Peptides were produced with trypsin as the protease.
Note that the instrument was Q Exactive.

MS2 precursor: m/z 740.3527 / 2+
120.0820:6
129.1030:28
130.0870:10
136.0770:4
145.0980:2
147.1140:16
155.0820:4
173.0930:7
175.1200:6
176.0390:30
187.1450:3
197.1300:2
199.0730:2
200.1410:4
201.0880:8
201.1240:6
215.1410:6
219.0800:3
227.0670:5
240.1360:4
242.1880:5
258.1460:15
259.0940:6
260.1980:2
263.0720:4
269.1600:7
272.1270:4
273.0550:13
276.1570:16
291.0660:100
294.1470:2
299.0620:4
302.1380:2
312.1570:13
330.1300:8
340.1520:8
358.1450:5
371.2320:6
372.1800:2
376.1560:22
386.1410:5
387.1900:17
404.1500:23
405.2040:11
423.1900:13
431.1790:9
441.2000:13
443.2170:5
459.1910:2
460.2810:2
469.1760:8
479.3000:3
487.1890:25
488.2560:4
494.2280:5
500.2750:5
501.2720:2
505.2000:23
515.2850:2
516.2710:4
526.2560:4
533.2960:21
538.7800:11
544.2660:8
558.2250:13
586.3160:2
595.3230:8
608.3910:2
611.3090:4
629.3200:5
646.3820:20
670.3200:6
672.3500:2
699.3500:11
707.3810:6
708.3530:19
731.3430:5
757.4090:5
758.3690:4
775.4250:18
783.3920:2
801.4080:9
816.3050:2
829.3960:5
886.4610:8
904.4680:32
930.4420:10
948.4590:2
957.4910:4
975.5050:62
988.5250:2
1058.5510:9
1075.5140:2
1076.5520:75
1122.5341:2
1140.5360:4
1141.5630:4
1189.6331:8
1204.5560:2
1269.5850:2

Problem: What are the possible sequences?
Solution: [Formyl]-M[Oxidation]DLTAEELKEEK [90%]

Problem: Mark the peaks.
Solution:
* 129.1030 = y1-18
* 130.0870 = y1-17
* 145.0980 = TA-28 internal
* 147.1140 = y1
* 155.0820 = TA-18 internal
* 173.0930 = TA internal
* 176.0390 = b1
* 187.1450 = LT-28 internal
* 197.1300 = LT-18 internal
* 201.0880 = AE internal
* 215.1410 = LT internal
* 227.0670 = b2-64
* 242.1880 = LK internal
* 258.1460 = y2-18
* 259.0940 = EE internal
* 263.0720 = a2
* 273.0550 = b2-18
* 276.1570 = y2
* 291.0660 = b2
* 302.1380 = TAE internal
* 330.1300 = AEE internal
* 340.1520 = b3-64
* 371.2320 = ELK internal
* 372.1800 = EEL internal
* 376.1560 = a3
* 386.1410 = b3-18
* 387.1900 = y3-18
* 404.1500 = b3
* 405.2040 = y3
* 431.1790 = TAEE internal
* 441.2000 = b4-64
* 443.2170 = AEEL internal
* 487.1890 = b4-18
* 488.2560 = y8^2
* 500.2750 = EELK internal
* 505.2000 = b4
* 515.2850 = y4-18
* 516.2710 = y4-17
* 533.2960 = y4
* 538.7800 = y9^2
* 558.2250 = b5-18
* 586.3160 = y10-18^2
* 595.3230 = y10^2
* 646.3820 = y5
* 708.3530 = prec-64^2
* 731.3430 = prec-18^2
* 757.4090 = y6-18
* 775.4250 = y6
* 886.4610 = y7-18
* 904.4680 = y7
* 957.4910 = y8-18
* 975.5050 = y8
* 1058.5510 = y9-18
* 1075.5140 = b9
* 1076.5520 = y9
* 1189.6331 = y10
* 1204.5560 = b10
* 1269.5850 = b11-64

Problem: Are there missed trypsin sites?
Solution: The chain stayed uncut after K9, which makes 1.